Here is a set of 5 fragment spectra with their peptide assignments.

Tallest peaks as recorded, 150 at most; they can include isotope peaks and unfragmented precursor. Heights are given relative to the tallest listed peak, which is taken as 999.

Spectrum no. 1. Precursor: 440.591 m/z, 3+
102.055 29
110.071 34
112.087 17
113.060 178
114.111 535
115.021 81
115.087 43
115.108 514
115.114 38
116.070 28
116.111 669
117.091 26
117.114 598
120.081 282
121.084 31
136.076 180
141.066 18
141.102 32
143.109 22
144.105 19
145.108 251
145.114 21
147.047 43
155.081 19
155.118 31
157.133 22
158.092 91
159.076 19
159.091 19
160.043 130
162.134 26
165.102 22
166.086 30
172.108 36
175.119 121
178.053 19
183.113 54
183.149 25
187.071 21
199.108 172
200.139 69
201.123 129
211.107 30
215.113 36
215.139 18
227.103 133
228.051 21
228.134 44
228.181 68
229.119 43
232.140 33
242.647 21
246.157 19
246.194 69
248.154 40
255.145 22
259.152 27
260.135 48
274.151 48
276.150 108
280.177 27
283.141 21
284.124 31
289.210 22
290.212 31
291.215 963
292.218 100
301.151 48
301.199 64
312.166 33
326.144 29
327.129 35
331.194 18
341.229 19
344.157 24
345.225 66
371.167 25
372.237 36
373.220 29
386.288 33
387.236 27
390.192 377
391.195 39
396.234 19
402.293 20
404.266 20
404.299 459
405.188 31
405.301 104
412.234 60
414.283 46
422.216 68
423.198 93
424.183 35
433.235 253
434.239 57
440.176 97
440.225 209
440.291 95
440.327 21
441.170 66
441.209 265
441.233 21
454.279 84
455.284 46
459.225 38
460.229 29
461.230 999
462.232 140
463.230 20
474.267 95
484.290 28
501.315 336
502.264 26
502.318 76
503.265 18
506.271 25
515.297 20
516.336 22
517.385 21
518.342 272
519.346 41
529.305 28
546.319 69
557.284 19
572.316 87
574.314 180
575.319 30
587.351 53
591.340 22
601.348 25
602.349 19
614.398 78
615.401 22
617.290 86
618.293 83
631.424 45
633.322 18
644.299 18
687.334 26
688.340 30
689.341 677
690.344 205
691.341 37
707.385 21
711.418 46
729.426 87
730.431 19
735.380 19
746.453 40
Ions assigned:
* 291.22 = y1
* 404.30 = y2
* 518.34 = y3
* 631.42 = y4
* 746.45 = y5
* 276.15 = b1
* 390.19 = b2
* 461.23 = b3
* 574.31 = b4
* 689.34 = b5
* 386.29 = y2-H2O
* 501.32 = y3-NH3
* 614.40 = y4-NH3
* 729.43 = y5-NH3
* 557.28 = b4-NH3
* 248.15 = a1
* 433.24 = a3
* 546.32 = a4
* 200.14 = LN-CO internal
* 201.12 = LD-CO internal
* 228.13 = LN internal
* 229.12 = LD internal
* 145.11 = tag ion
* 114.11 = reporter ion
* 115.11 = reporter ion
* 115.11 = reporter ion
* 116.11 = reporter ion
* 117.11 = reporter ion
* 292.22 = y1 isotope
* 391.20 = b2 isotope
* 405.30 = y2 isotope
* 434.24 = a3 isotope
* 462.23 = b3 isotope
* 502.32 = y3-NH3 isotope
* 519.35 = y3 isotope
* 575.32 = b4 isotope
* 615.40 = y4-NH3 isotope
* 690.34 = b5 isotope
* 691.34 = b5 2nd isotope
* 730.43 = y5-NH3 isotope
Proposed sequence: [+144.1021]-MNALDLNLK[+144.1021]
Confidence in the match: firm
Bonds covered: 8 of 8 | Observed mass: 1318.751 Da

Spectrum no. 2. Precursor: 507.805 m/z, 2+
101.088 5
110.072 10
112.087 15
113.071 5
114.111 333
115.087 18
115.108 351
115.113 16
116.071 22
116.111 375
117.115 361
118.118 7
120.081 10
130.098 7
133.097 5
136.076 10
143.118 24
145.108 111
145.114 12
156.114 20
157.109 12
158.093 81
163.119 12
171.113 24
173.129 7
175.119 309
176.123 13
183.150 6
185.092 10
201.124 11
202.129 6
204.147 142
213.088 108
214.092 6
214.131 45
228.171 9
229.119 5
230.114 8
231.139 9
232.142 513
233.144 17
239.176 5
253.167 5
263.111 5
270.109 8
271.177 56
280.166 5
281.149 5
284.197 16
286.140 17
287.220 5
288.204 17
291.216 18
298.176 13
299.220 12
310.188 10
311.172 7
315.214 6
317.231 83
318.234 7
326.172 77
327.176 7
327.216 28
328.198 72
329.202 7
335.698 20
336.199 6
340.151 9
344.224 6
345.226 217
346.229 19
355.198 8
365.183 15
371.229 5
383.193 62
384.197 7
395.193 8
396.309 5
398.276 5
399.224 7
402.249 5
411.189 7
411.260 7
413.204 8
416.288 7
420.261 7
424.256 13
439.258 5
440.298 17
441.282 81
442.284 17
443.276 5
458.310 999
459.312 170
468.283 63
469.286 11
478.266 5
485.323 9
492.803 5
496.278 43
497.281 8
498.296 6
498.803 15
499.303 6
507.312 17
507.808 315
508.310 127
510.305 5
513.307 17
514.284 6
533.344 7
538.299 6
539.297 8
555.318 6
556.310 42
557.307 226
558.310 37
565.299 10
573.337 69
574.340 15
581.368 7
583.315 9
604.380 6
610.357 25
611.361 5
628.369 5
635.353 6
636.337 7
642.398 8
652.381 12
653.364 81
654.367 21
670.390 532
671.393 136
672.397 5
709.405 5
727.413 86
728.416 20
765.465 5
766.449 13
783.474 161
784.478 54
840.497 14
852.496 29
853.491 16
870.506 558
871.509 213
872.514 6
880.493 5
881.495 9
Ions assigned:
* 175.12 = y1
* 288.20 = y2
* 458.31 = y4
* 573.34 = y5
* 335.70 = y6++
* 783.47 = y7
* 232.14 = b1
* 345.23 = b2
* 557.31 = b4
* 670.39 = b5
* 727.41 = b6
* 840.50 = b7
* 157.11 = y1-H2O
* 158.09 = y1-NH3
* 271.18 = y2-NH3
* 328.20 = y3-NH3
* 440.30 = y4-H2O
* 441.28 = y4-NH3
* 556.31 = y5-NH3
* 653.36 = y6-NH3
* 765.47 = y7-H2O
* 766.45 = y7-NH3
* 327.22 = b2-H2O
* 539.30 = b4-H2O
* 652.38 = b5-H2O
* 709.41 = b6-H2O
* 204.15 = a1
* 317.23 = a2
* 642.40 = a5
* 498.80 = parent-H2O++
* 507.81 = parent++
* 143.12 = LG-CO internal
* 171.11 = LG internal
* 185.09 = PD-CO internal
* 201.12 = DL-CO internal
* 213.09 = PD internal
* 229.12 = DL internal
* 284.20 = LGL internal
* 286.14 = DLG internal
* 326.17 = LPD internal
* 383.19 = PDLG internal
* 399.22 = DLGL internal
* 439.26 = LPDL internal
* 496.28 = PDLGL internal
* 112.09 = Imm-R-NH3
* 145.11 = tag ion
* 114.11 = reporter ion
* 115.11 = reporter ion
* 115.11 = reporter ion
* 116.11 = reporter ion
* 117.12 = reporter ion
* 118.12 = reporter ion isotope
* 176.12 = y1 isotope
* 214.09 = PD internal isotope
* 233.14 = b1 isotope
* 318.23 = a2 isotope
* 327.18 = LPD internal isotope
* 329.20 = y3-NH3 isotope
* 336.20 = y6++ isotope
* 346.23 = b2 isotope
* 384.20 = PDLG internal isotope
* 442.28 = y4-NH3 isotope
* 459.31 = y4 isotope
* 497.28 = PDLGL internal isotope
* 499.30 = parent-H2O++ isotope
* 508.31 = parent++ isotope
* 558.31 = b4 isotope
* 574.34 = y5 isotope
* 654.37 = y6-NH3 isotope
* 671.39 = b5 isotope
* 672.40 = b5 2nd isotope
* 728.42 = b6 isotope
* 784.48 = y7 isotope
Proposed sequence: [+144.1021]-SLPDLGLR
Confidence in the match: firm
Bonds covered: 7 of 7 | Observed mass: 1013.595 Da

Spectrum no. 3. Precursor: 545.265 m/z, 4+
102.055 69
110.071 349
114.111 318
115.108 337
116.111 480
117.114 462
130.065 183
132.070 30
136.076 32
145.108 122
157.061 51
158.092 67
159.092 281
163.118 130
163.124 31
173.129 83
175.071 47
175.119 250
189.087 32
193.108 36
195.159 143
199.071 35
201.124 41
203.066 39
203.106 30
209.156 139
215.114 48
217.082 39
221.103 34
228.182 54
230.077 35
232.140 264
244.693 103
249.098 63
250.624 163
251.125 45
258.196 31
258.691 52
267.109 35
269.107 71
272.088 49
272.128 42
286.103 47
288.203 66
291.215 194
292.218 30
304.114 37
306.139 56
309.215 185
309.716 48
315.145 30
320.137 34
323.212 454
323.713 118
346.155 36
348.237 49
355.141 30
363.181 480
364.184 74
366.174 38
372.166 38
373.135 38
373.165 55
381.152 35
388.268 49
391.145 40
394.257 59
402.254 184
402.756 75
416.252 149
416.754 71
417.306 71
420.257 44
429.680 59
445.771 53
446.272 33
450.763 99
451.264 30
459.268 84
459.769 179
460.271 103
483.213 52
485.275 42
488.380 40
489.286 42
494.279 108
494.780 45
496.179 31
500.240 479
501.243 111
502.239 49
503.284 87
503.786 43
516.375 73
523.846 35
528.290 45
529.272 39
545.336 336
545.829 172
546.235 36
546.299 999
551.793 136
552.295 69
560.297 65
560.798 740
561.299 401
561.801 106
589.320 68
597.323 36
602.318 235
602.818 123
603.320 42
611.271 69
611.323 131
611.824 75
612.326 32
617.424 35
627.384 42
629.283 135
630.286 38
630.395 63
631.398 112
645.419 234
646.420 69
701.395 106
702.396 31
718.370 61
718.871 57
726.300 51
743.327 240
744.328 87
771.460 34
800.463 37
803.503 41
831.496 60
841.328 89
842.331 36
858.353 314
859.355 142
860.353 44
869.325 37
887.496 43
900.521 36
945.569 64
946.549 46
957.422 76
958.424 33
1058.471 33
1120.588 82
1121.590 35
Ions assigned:
* 175.12 = y1
* 232.14 = y2
* 363.18 = y3
* 500.24 = y4
* 250.62 = y4++
* 629.28 = y5
* 315.15 = y5++
* 743.33 = y6
* 372.17 = y6++
* 858.35 = y7
* 429.68 = y7++
* 957.42 = y8
* 1058.47 = y9
* 417.31 = b1
* 209.16 = b1++
* 516.38 = b2
* 258.69 = b2++
* 645.42 = b3
* 323.21 = b3++
* 831.50 = b4
* 416.25 = b4++
* 459.77 = b5++
* 503.28 = b6++
* 1120.59 = b7
* 560.80 = b7++
* 611.32 = b8++
* 718.37 = b10++
* 158.09 = y1-NH3
* 215.11 = y2-NH3
* 346.16 = y3-NH3
* 483.21 = y4-NH3
* 611.27 = y5-H2O
* 306.14 = y5-H2O++
* 726.30 = y6-NH3
* 841.33 = y7-NH3
* 900.52 = b5-H2O
* 450.76 = b5-H2O++
* 494.28 = b6-H2O++
* 551.79 = b7-H2O++
* 602.32 = b8-H2O++
* 488.38 = a2
* 617.42 = a3
* 803.50 = a4
* 157.06 = SS-H2O internal
* 173.13 = TV-CO internal
* 175.07 = SS internal
* 189.09 = DT-CO internal
* 199.07 = DT-H2O internal
* 201.12 = TV internal
* 203.07 = SD internal
* 217.08 = DT internal
* 230.08 = DN internal
* 249.10 = EH-H2O internal
* 267.11 = EH internal
* 269.11 = HM internal
* 286.10 = SDT-H2O internal
* 304.11 = SDT internal
* 381.15 = NEH internal
* 391.15 = SSDT internal
* 496.18 = DNEH internal
* 102.06 = Imm-E
* 110.07 = Imm-H
* 159.09 = Imm-W
* 145.11 = tag ion
* 114.11 = reporter ion
* 115.11 = reporter ion
* 116.11 = reporter ion
* 117.11 = reporter ion
* 251.13 = y4++ isotope
* 323.71 = b3++ isotope
* 364.18 = y3 isotope
* 416.75 = b4++ isotope
* 451.26 = b5-H2O++ isotope
* 460.27 = b5++ isotope
* 494.78 = b6-H2O++ isotope
* 501.24 = y4 isotope
* 503.79 = b6++ isotope
* 552.30 = b7-H2O++ isotope
* 561.30 = b7++ isotope
* 561.80 = b7++ 2nd isotope
* 602.82 = b8-H2O++ isotope
* 603.32 = b8-H2O++ 2nd isotope
* 611.82 = b8++ isotope
* 612.33 = b8++ 2nd isotope
* 630.29 = y5 isotope
* 646.42 = b3 isotope
* 718.87 = b10++ isotope
* 744.33 = y6 isotope
* 842.33 = y7-NH3 isotope
* 859.36 = y7 isotope
* 860.35 = y7 2nd isotope
* 958.42 = y8 isotope
* 1121.59 = b7 isotope
Proposed sequence: [+144.1021]-K[+144.1021]VEWSSDTVDNEHMGR
Confidence in the match: firm
Bonds covered: 15 of 15 | Observed mass: 2177.031 Da

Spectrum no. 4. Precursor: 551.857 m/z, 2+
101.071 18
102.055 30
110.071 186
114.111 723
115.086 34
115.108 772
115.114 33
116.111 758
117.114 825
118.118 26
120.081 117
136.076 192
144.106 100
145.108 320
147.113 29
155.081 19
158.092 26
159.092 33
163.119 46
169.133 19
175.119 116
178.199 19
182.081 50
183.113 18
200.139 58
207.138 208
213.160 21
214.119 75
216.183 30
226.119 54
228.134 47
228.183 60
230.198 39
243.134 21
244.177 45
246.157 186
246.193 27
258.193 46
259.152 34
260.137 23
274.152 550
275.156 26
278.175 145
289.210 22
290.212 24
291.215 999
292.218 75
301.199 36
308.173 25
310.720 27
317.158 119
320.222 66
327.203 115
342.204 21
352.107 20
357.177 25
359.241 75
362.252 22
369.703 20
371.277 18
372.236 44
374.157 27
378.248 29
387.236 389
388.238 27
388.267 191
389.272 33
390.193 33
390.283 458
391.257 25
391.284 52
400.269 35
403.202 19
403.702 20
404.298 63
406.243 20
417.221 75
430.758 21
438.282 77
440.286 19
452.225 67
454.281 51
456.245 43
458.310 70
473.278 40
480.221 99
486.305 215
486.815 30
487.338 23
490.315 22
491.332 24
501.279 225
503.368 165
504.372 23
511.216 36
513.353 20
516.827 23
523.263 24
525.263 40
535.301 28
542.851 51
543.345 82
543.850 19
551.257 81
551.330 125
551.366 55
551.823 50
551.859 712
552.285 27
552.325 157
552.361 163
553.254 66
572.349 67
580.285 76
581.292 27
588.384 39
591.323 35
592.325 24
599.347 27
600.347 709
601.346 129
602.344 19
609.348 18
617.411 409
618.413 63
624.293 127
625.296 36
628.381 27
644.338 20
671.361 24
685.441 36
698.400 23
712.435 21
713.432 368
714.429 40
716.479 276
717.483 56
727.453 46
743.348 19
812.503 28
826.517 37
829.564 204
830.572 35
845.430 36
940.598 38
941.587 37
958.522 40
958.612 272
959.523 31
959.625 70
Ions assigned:
* 291.22 = y1
* 390.28 = y2
* 503.37 = y3
* 617.41 = y4
* 716.48 = y5
* 829.56 = y6
* 274.15 = b1
* 387.24 = b2
* 486.31 = b3
* 600.35 = b4
* 713.43 = b5
* 812.50 = b6
* 246.16 = a1
* 359.24 = a2
* 458.31 = a3
* 572.35 = a4
* 685.44 = a5
* 542.85 = parent-H2O++
* 543.35 = parent-NH3++
* 551.86 = parent++
* 200.14 = NI-CO internal
* 213.16 = IV internal
* 214.12 = VN internal
* 228.13 = NI internal
* 327.20 = IVN internal
* 440.29 = IVNI internal
* 102.06 = Imm-E
* 145.11 = tag ion
* 114.11 = reporter ion
* 115.11 = reporter ion
* 115.11 = reporter ion
* 116.11 = reporter ion
* 117.11 = reporter ion
* 118.12 = reporter ion isotope
* 275.16 = b1 isotope
* 292.22 = y1 isotope
* 388.24 = b2 isotope
* 391.28 = y2 isotope
* 504.37 = y3 isotope
* 543.85 = parent-NH3++ isotope
* 552.36 = parent++ isotope
* 601.35 = b4 isotope
* 602.34 = b4 2nd isotope
* 618.41 = y4 isotope
* 714.43 = b5 isotope
* 717.48 = y5 isotope
* 830.57 = y6 isotope
Proposed sequence: [+144.1021]-EIVNIVK[+144.1021]
Confidence in the match: firm
Bonds covered: 6 of 6 | Observed mass: 1101.699 Da

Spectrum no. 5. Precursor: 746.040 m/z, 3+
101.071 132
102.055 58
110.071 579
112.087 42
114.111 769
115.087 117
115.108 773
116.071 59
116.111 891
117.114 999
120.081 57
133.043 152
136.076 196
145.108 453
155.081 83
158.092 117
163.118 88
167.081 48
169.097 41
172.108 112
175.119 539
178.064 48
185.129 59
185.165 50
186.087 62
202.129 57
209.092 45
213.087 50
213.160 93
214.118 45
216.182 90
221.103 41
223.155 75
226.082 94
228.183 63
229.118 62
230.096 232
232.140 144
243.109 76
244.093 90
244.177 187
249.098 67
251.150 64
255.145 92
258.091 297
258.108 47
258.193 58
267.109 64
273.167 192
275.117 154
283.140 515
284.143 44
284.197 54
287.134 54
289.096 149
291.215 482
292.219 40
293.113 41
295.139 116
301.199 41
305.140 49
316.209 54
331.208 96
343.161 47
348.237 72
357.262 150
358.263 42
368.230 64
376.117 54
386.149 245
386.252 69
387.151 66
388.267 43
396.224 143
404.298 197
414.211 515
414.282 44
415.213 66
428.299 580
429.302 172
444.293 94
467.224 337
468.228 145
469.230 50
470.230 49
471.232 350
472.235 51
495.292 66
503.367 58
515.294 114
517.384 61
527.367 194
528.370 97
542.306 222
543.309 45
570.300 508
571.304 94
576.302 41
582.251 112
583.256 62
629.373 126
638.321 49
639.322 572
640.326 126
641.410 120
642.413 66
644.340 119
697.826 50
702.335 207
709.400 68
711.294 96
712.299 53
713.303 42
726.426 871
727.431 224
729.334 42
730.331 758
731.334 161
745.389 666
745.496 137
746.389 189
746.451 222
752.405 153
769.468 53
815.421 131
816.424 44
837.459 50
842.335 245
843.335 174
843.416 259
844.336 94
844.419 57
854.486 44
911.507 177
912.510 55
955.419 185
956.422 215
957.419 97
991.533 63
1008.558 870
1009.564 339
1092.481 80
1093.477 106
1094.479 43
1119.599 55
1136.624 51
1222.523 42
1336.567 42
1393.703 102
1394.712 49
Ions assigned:
* 175.12 = y1
* 232.14 = y2
* 331.21 = y3
* 444.29 = y4
* 629.37 = y6
* 726.43 = y7
* 854.49 = y8
* 911.51 = y9
* 1008.56 = y10
* 1136.62 = y11
* 1393.70 = y13
* 202.13 = b1
* 414.21 = b3
* 471.23 = b4
* 570.30 = b5
* 730.33 = b6
* 843.42 = b7
* 158.09 = y1-NH3
* 709.40 = y7-NH3
* 837.46 = y8-NH3
* 991.53 = y10-NH3
* 1119.60 = y11-NH3
* 542.31 = a5
* 702.34 = a6
* 815.42 = a7
* 283.14 = QPG internal
* 386.15 = PC[+57.0215]Q internal
* 396.22 = PGQL internal
* 495.29 = PGQLV internal
* 101.07 = Imm-Q
* 112.09 = Imm-R-NH3
* 133.04 = Imm-C(cam)
* 145.11 = tag ion
* 114.11 = reporter ion
* 115.11 = reporter ion
* 116.11 = reporter ion
* 117.11 = reporter ion
* 284.14 = QPG internal isotope
* 387.15 = PC[+57.0215]Q internal isotope
* 415.21 = b3 isotope
* 472.24 = b4 isotope
* 543.31 = a5 isotope
* 571.30 = b5 isotope
* 727.43 = y7 isotope
* 731.33 = b6 isotope
* 816.42 = a7 isotope
* 844.42 = b7 isotope
* 912.51 = y9 isotope
* 1009.56 = y10 isotope
* 1394.71 = y13 isotope
Proposed sequence: [+144.1021]-GPDGVC[+57.0215]IPC[+57.0215]QPGQPGQLVGR
Confidence in the match: firm
Bonds covered: 16 of 19 | Observed mass: 2235.098 Da

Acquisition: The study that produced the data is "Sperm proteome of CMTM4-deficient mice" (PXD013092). The sample derives from Mus musculus. Conditions of this sample: material: sperm; itraq mix: Cmtm4 knockout and wild type. Digestion enzyme: trypsin. Instrument of acquisition: Q Exactive.